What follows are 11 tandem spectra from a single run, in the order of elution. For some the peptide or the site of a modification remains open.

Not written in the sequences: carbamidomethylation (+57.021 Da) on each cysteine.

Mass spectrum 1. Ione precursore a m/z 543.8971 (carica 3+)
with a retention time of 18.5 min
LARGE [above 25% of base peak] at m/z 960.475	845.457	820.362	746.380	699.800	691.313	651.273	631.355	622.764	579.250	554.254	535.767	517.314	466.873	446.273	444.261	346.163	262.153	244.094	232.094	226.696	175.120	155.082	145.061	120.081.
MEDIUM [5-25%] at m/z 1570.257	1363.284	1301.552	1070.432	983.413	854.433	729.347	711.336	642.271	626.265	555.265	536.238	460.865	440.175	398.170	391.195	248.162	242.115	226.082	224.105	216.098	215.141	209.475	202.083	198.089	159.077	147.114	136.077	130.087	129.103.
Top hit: SGSPGSSSYEHYESR
Chance of being right: 0.99
Theoretical neutral mass: 1628.6703 Da; Backbone bonds with an ion: 12 of 14; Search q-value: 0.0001; Precursor neutral mass: 1628.669 Da
Fragment ions: 136.077 (Y immonium), 145.061 (b2), 175.120 (y1), 224.105 (int GSP-18), 232.094 (b3), 242.115 (int GSP), 262.153 (y2), 346.163 (y5^2), 391.195 (y3), 466.873 (y12^3), 554.254 (y4), 579.250 (y9^2), 622.764 (y10^2), 642.271 (y11-18^2), 651.273 (y11^2), 691.313 (y5), 699.800 (y12^2), 820.362 (y6), 983.413 (y7), 1301.552 (y11)
Another precursor seems to contribute: QDVDNASLAR/2 at m/z 544.77, with 244.094 (b2), 446.273 (y4), 517.314 (y5), 631.355 (y6), 746.380 (y7), 960.475 (y9)

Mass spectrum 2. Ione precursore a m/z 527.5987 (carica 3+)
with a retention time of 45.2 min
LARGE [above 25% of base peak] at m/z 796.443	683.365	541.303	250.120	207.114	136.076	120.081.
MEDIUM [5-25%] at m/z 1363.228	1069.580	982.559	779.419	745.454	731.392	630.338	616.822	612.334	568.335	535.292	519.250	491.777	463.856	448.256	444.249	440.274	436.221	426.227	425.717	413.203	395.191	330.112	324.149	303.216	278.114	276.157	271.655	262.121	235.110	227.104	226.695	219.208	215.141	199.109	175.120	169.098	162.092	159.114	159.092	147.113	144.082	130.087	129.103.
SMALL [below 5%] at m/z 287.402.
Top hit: SFNYSSVLDQHKR
Chance of being right: 0.99
Theoretical neutral mass: 1579.7743 Da; Backbone bonds with an ion: 11 of 12; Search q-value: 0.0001; Precursor neutral mass: 1579.774 Da
Fragment ions: 120.081 (F immonium), 136.076 (Y immonium), 175.120 (y1), 207.114 (a2), 235.110 (b2), 250.120 (int NY-28), 262.121 (int FN), 276.157 (y4-17^2), 278.114 (int NY), 303.216 (y2), 440.274 (y3), 448.256 (y7^2), 491.777 (y8^2), 535.292 (y9^2), 568.335 (y4), 616.822 (y10^2), 683.365 (y5), 779.419 (y6-17), 796.443 (y6), 982.559 (y8), 1069.580 (y9)

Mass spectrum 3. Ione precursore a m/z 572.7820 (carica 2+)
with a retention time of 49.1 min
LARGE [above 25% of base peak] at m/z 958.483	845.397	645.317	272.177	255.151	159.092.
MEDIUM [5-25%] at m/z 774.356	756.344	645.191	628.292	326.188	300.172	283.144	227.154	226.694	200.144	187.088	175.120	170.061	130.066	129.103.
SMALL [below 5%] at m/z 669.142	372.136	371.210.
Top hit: WLAEPNCVR
Chance of being right: 0.99
Theoretical neutral mass: 1143.5495 Da; Backbone bonds with an ion: 5 of 8; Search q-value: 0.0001; Precursor neutral mass: 1143.549 Da
Fragment ions: 159.092 (W immonium), 175.120 (y1), 272.177 (a2), 300.172 (b2), 371.210 (b3), 372.136 (int PNC), 628.292 (y5-17), 645.317 (y5), 756.344 (y6-18), 774.356 (y6), 845.397 (y7), 958.483 (y8)

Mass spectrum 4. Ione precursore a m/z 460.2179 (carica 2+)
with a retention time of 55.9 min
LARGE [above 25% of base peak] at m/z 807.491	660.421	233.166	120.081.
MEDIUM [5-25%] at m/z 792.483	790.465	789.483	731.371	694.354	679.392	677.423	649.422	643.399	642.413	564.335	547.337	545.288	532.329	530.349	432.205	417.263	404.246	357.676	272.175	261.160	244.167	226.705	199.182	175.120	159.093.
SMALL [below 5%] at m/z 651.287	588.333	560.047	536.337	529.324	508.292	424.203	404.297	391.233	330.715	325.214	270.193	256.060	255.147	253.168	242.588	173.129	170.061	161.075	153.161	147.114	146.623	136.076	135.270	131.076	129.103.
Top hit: GMWICPR
Chance of being right: 0.99
Theoretical neutral mass: 918.4204 Da; Backbone bonds with an ion: 5 of 6; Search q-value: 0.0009; Precursor neutral mass: 918.421 Da
Fragment ions: 159.093 (W immonium), 161.075 (a2), 175.120 (y1), 255.147 (y2-17), 272.175 (y2), 357.676 (y5-17^2), 432.205 (y3), 545.288 (y4), 731.371 (y5)
Another precursor seems to contribute: IFIRFPK/2 at m/z 460.79, with 147.114 (y1), 244.167 (y2), 261.160 (b2), 530.349 (b4), 547.337 (y4), 660.421 (y5), 677.423 (b5), 807.491 (y6)

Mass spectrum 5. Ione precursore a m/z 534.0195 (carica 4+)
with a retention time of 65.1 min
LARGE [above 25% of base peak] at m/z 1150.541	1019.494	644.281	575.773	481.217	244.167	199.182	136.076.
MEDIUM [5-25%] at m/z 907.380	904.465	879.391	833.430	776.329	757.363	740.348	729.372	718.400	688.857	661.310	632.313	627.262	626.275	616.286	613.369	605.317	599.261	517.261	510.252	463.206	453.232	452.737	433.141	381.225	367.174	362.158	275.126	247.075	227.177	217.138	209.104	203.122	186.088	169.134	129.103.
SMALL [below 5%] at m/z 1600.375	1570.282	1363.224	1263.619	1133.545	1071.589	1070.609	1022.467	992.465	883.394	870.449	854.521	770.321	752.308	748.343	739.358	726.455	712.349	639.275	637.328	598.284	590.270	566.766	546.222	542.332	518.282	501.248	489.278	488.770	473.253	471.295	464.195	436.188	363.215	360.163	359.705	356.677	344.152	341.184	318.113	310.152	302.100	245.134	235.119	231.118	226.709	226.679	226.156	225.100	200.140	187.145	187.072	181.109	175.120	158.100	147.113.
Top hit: HATGNYIIIMDADLSHHPK
Chance of being right: 0.99
Theoretical neutral mass: 2132.0473 Da; Backbone bonds with an ion: 17 of 18; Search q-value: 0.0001; Precursor neutral mass: 2132.049 Da
Fragment ions: 129.103 (y1-18), 136.076 (Y immonium), 147.113 (y1), 181.109 (a2), 187.072 (int DA), 199.182 (int II-28), 209.104 (b2), 217.138 (int IM-28), 225.100 (int SH), 226.156 (y2-18), 227.177 (int II), 235.119 (int HP), 244.167 (y2), 245.134 (int IM), 247.075 (int MD), 275.126 (int HH), 302.100 (int DAD), 310.152 (b3), 318.113 (int MDA), 359.705 (y6^2), 360.163 (int IMD), 362.158 (int SHH), 363.215 (y3-18), 367.174 (b4), 381.225 (y3), 433.141 (int MDAD), 452.737 (y8^2), 463.206 (b5-18), 464.195 (b5-17), 481.217 (b5), 510.252 (y9^2), 518.282 (y4), 566.766 (y10-18^2), 575.773 (y10^2), 605.317 (y5), 616.286 (a6), 626.275 (b6-18), 632.313 (y11^2), 644.281 (b6), 688.857 (y12^2), 718.400 (y6), 729.372 (a7), 739.358 (b7-18), 757.363 (b7), 833.430 (y7), 870.449 (b8), 904.465 (y8), 1019.494 (y9), 1150.541 (y10), 1263.619 (y11)

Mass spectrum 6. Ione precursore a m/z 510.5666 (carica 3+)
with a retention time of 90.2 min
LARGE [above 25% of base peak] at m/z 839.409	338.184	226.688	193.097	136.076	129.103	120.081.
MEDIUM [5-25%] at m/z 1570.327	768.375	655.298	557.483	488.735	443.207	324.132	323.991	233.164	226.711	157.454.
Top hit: GYFDAHALAMDYR
Chance of being right: 0.90
Theoretical neutral mass: 1528.6769 Da; Backbone bonds with an ion: 5 of 12; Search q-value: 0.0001; Precursor neutral mass: 1528.678 Da
Fragment ions: 120.081 (F immonium), 136.076 (Y immonium), 193.097 (a2), 324.132 (int DAH), 338.184 (y2), 488.735 (y8^2), 655.298 (y5), 768.375 (y6), 839.409 (y7)

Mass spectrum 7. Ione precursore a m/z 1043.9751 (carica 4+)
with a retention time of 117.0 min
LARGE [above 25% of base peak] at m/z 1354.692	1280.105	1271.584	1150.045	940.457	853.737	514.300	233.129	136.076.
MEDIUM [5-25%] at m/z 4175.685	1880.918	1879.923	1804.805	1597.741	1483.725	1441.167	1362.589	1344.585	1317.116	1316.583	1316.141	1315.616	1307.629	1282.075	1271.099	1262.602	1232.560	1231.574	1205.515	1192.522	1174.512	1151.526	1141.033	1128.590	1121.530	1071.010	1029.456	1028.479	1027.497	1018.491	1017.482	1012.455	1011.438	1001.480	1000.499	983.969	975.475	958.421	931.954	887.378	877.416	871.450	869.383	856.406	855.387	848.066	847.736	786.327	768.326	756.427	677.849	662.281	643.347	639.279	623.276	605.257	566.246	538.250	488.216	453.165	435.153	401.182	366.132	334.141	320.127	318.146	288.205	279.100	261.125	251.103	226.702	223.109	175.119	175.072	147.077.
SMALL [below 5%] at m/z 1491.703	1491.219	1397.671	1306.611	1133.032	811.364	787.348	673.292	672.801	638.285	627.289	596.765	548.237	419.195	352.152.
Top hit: SSYDLGYTAAYTSYAPYGTSSSPANNEPEKEDLEPEIR
Chance of being right: 0.99
Theoretical neutral mass: 4171.8658 Da; Backbone bonds with an ion: 29 of 37; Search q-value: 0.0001; Precursor neutral mass: 4171.871 Da
Fragment ions: 136.076 (Y immonium), 147.077 (a2), 175.072 (b2), 175.119 (y1), 223.109 (int SY-28), 233.129 (int PY-28), 251.103 (int SY), 261.125 (int PY), 279.100 (int YD), 288.205 (y2), 318.146 (int PYG), 320.127 (b3-18), 334.141 (int YTS-18), 352.152 (int YTS), 366.132 (int SYD), 419.195 (int SYAP), 435.153 (b4-18), 453.165 (b4), 514.300 (y4), 538.250 (a5), 548.237 (b5-18), 566.246 (b5), 605.257 (b6-18), 623.276 (b6), 643.347 (y5), 677.849 (y11^2), 756.427 (y6), 768.326 (b7-18), 786.327 (b7), 853.737 (y23^3), 856.406 (y14^2), 869.383 (b8-18), 871.450 (y7), 877.416 (y24^3), 887.378 (b8), 931.954 (y16-17^2), 940.457 (y16^2), 958.421 (b9), 975.475 (y17-17^2), 983.969 (y17^2), 1000.499 (y8), 1011.438 (b10-18), 1018.491 (y18-18^2), 1027.497 (y18^2), 1029.456 (b10), 1071.010 (y19^2), 1121.530 (y20^2), 1128.590 (y9), 1141.033 (y21-18^2), 1150.045 (y21^2), 1174.512 (b11-18), 1192.522 (b11), 1231.574 (y22^2), 1271.099 (y23-18^2), 1271.584 (y23-17^2), 1280.105 (y23^2), 1306.611 (y24-18^2), 1315.616 (y24^2), 1354.692 (y11), 1362.589 (b13-18), 1483.725 (y12), 1879.923 (y16), 1880.918 (y16+i)

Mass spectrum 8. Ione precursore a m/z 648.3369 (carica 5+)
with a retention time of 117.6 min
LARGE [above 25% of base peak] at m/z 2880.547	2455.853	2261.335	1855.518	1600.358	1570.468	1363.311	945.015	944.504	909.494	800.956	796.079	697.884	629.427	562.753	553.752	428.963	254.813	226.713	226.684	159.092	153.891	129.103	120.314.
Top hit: QNSQMVHNGQIIATDSEEVREEIAVALKK
Chance of being right: 0.60
Precursor neutral mass: 3236.648 Da
Fragment ions: 129.103 (y1-18), 553.752 (b10-18^2), 562.753 (b10^2), 629.427 (y6), 800.956 (y14^2), 944.504 (y17^2)

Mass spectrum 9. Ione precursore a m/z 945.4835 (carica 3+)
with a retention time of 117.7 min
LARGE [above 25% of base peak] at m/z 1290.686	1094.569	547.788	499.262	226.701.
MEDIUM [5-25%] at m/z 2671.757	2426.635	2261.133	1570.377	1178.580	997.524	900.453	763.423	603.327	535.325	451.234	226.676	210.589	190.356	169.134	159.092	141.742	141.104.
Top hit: VPPLQPMGPTCPTPAPVPPPEAPSPFR
Chance of being right: 0.90
Theoretical neutral mass: 2833.4295 Da; Backbone bonds with an ion: 8 of 26; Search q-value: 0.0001; Precursor neutral mass: 2833.429 Da
Fragment ions: 169.134 (a2), 499.262 (y9^2), 535.325 (b5), 547.788 (y10^2), 603.327 (y5), 763.423 (b7), 900.453 (y8), 997.524 (y9), 1094.569 (y10), 1178.580 (b11), 1290.686 (y12)

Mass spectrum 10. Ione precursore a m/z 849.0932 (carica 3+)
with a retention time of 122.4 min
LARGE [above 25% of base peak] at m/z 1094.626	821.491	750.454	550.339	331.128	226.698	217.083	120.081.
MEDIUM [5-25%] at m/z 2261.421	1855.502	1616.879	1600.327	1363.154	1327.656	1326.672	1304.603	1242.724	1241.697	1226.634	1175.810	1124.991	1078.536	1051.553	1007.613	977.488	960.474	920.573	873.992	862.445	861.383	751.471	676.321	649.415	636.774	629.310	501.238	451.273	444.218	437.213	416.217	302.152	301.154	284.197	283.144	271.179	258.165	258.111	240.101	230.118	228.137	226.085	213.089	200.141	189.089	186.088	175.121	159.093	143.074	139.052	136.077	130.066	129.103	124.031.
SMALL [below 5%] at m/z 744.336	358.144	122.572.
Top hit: SENLGQGDKPDYFSSVATVVYLR
Chance of being right: 0.99
Theoretical neutral mass: 2544.2496 Da; Backbone bonds with an ion: 14 of 22; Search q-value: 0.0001; Precursor neutral mass: 2544.258 Da
Fragment ions: 120.081 (F immonium), 136.077 (Y immonium), 175.121 (y1), 186.088 (int GQ), 189.089 (a2), 200.141 (int NL-28), 213.089 (int PD), 217.083 (b2), 228.137 (int NL), 271.179 (y2-17), 301.154 (int GDK), 331.128 (b3), 416.217 (a4), 444.218 (b4), 451.273 (y3), 501.238 (b5), 550.339 (y4), 649.415 (y5), 750.454 (y6), 821.491 (y7), 920.573 (y8), 1007.613 (y9), 1051.553 (y19^2), 1094.626 (y10), 1241.697 (y11), 1304.603 (b12)

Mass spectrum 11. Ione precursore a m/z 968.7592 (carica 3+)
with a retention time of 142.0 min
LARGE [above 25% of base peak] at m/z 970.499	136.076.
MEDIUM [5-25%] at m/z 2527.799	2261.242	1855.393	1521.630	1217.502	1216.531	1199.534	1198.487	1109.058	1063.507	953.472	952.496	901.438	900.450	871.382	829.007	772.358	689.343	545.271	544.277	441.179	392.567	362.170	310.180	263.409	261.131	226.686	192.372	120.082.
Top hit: TPYTMSYGDSLYYNNAYGALDAYYK
Chance of being right: 0.90
Theoretical neutral mass: 2903.2636 Da; Backbone bonds with an ion: 7 of 24; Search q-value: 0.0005; Precursor neutral mass: 2903.256 Da
Fragment ions: 136.076 (Y immonium), 310.180 (y2), 362.170 (b3), 441.179 (int YYN), 544.277 (y4), 900.450 (y8), 901.438 (y15^2), 1063.507 (y9), 1198.487 (b11-18), 1216.531 (b11)

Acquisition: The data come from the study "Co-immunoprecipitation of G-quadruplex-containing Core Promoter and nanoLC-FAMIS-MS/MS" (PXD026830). Source species: Homo sapiens. The study asks how G-quadruplex structures in core promoter DNA influence transcription by identifying nuclear proteins that bind a biotin-labeled G4-forming core promoter DNA. Pull-downs with HEK293T nuclear extract were done with or without the G4-stabilizing ligand TMPyP4 (20 µM). Conditions of this sample: strain: HEK293T; material: nuclear extract; extract: pull-down with biotinylated G4-containing core promoter DNA; treatment: vehicle (DMSO). Digested with trypsin. Run on Orbitrap Exploris 480, fragmented with HCD.